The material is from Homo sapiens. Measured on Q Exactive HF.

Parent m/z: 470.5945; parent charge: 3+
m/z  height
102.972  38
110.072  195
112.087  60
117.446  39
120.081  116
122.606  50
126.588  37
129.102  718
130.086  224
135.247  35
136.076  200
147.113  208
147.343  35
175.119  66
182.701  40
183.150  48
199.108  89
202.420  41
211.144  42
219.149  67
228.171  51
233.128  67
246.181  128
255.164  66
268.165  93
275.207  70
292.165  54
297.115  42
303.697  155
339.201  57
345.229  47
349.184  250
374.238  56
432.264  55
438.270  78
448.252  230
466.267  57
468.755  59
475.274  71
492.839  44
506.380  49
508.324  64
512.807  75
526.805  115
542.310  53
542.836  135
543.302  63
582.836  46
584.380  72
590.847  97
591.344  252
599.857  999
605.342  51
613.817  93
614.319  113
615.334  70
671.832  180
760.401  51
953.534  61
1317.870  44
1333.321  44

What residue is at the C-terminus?
Residue: lysine (K).

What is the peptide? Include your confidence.
- INS[Phospho]FRKPLQVK: 0.99

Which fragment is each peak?
imm(R-17) at 112.09, imm(F) at 120.08, y1-18 at 129.10, y1-17 at 130.09, y1 at 147.11, y2-18 at 228.17, y2 at 246.18, internal PLQ at 339.20, y3 at 374.24, internal PLQV at 438.27, y8^2 at 508.32, y9-98^2 at 542.84, y5 at 584.38, y10-98^2 at 599.86

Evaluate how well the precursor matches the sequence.
We calculate m/z 470.5937, so the error is +1.8 ppm.